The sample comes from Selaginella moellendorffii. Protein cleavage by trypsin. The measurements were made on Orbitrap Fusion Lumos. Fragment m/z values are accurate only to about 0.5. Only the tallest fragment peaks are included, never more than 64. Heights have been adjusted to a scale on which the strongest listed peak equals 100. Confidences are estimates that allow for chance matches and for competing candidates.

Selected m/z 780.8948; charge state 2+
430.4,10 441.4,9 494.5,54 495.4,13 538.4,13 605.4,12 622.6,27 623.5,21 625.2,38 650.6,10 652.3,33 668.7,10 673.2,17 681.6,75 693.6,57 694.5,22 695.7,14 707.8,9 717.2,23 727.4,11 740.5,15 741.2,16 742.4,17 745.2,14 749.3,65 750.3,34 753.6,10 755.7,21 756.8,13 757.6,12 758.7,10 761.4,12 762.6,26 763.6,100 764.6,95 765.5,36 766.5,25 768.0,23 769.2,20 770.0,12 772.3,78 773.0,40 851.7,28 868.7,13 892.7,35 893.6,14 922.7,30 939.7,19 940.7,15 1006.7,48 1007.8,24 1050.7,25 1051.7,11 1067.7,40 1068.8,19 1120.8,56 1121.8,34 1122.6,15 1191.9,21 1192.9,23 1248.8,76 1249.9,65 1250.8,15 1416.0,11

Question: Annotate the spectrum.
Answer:
| m/z | ion |
|---|---|
| 772.3 | precursor-H2O 2+ |
| 1248.8 | y(12) |
| 681.6 | y(13) 2+ |
| 1249.9 | y(12) 13C |
| 693.6 | y(6) |
| 1120.8 | y(10) |
| 494.5 | y(4) |
| 1006.7 | y(9) |
| 1067.7 | b(12) |
| 625.2 | y(12) 2+ |
| 892.7 | y(8) |
| 1121.8 | y(10) 13C |
| 851.7 | b(10)-NH3 |
| 622.6 | y(5) |
| 1050.7 | b(12)-NH3 |
| 1007.8 | y(9) 13C |
| 717.2 | y(14) 2+ |
| 694.5 | y(6) 13C |
| 1191.9 | y(11) |
| 939.7 | b(11) |
| 1068.8 | b(12) 13C |
| 940.7 | b(11) 13C |
| 893.6 | y(8) 13C |
| 538.4 | b(7)-NH3 |
| 868.7 | b(10) |
| 495.4 | y(4) 13C |
| 1051.7 | b(12)-NH3 13C |
| 441.4 | b(6) |

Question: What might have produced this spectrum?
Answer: AGAIGANNQAAQSM[Oxidation]LK
Match confidence: very high

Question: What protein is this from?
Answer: Proteasome subunit alpha type (SELMODRAFT_178123, D8QW83), residues 161 to 176.

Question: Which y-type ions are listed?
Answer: y4, y5, y6, y8, y9, y10, y11, y12, y13 and y14.

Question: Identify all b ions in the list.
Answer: b6, b10, b11 and b12.